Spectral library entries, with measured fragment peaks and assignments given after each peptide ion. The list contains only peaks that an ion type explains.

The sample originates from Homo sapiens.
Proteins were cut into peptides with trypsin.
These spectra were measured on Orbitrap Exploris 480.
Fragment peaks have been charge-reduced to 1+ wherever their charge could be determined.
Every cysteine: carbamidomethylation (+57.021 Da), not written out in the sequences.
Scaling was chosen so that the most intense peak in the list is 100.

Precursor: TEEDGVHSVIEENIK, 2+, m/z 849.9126
110.0712 [13] [imm H] | 129.1021 [15] [y1-H2O] | 130.0861 [13] [y1-NH3]
147.1127 [26] [y1] | 203.1024 [16] [a2] | 225.0980 [3] [internal HS]
231.0974 [24] [b2] | 244.0925 [4] [internal EN] | 259.0922 [4] [internal EE]
260.1967 [12] [y2] | 355.1249 [3] [internal EEN-H2O] | 357.2130 [4] [y3-NH3]
360.1402 [5] [b3] | 373.1350 [4] [internal EEN] | 374.2397 [10] [y3]
437.2508 [3] [internal HSVI] | 475.1672 [4] [b4] | 503.2829 [11] [y4]
514.1774 [5] [b5-H2O] | 532.1888 [6] [b5] | 613.2457 [5] [b6-H2O]
631.2567 [6] [b6] | 632.3254 [14] [y5] | 740.3207 [7] [a7]
745.4096 [17] [y6] | 750.3047 [4] [b7-H2O] | 768.3148 [16] [b7]
844.4781 [12] [y7] | 855.3478 [12] [b8] | 926.4207 [3] [a9]
931.5100 [36] [y8] | 936.4053 [11] [b9-H2O] | 954.4168 [14] [b9]
1050.5577 [7] [y9-H2O] | 1051.5428 [4] [y9-NH3] | 1067.5010 [14] [b10]
1068.5713 [70] [y9] | 1167.6393 [4] [y10] | 1196.5437 [14] [b11]
1206.6422 [4] [y11-H2O] | 1224.6605 [23] [y11] | 1325.5853 [20] [b12]
1339.6857 [17] [y12] | 1411.6335 [3] [a13] | 1421.6167 [7] [b13-H2O]
1439.6285 [35] [b13] | 1450.7175 [10] [y13-H2O] | 1468.7288 [22] [y13]
1552.7152 [9] [b14] | 1597.7697 [5] [y14] | 1698.8179 [100] [p]
Confidence: 0.99